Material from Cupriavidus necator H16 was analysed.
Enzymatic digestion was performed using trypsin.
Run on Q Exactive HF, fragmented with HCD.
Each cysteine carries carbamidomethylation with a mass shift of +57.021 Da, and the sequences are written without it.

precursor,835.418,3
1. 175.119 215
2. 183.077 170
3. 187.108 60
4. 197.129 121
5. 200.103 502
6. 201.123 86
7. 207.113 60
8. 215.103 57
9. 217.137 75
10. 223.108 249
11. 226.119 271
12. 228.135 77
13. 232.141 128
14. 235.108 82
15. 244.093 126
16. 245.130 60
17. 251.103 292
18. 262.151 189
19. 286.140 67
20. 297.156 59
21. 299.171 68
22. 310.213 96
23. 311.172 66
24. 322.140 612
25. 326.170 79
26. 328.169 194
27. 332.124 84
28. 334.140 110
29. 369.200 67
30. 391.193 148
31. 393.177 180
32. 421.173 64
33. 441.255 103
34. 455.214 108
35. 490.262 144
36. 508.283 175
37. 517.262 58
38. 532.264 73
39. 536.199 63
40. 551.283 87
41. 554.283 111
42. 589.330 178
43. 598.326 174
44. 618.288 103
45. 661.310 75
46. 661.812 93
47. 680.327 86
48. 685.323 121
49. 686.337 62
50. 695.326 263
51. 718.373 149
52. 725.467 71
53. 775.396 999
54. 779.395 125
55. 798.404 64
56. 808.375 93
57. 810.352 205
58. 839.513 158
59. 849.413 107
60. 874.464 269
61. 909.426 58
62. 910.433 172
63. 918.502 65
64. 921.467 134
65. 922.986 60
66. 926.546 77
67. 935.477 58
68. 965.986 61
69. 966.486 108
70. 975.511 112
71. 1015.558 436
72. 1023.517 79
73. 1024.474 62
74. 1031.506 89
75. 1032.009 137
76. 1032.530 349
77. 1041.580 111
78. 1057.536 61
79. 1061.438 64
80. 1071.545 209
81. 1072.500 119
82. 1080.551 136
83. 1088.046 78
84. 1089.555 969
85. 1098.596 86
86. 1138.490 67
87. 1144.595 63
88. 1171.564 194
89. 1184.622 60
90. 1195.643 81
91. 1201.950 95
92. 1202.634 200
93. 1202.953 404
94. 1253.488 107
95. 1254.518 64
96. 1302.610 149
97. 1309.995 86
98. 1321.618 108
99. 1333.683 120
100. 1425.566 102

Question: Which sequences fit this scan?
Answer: SYAAPQPLDEVMIGGTVGEVVESR (firm)

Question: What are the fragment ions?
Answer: y7 at 775.40, y11 at 1089.56, b3 at 322.14, y10 at 1032.53, b2 at 251.10, PQ internal at 226.12, y8 at 874.46, a2 at 223.11, y1 at 175.12, y11-H2O at 1071.55, y12 at 1202.63, b11 at 1171.56, y2 at 262.15, b4 at 393.18, y5 at 589.33, b12 at 1302.61, y6 at 718.37, y3 at 391.19, y4 at 490.26, PLDEVM internal at 685.32, y13 at 1333.68, b10 at 1072.50, y9 at 975.51, PLDEV internal at 554.28, PLDE internal at 455.21, b6 at 618.29, PQPLD internal at 551.28, TV internal at 201.12, PQPLDE internal at 680.33, YA internal at 235.11, PLD internal at 326.17, IGG internal at 228.14, MI-CO internal at 217.14, VGE internal at 286.14, y12-H2O at 1184.62, YA-CO internal at 207.11, MI internal at 245.13, APQ internal at 297.16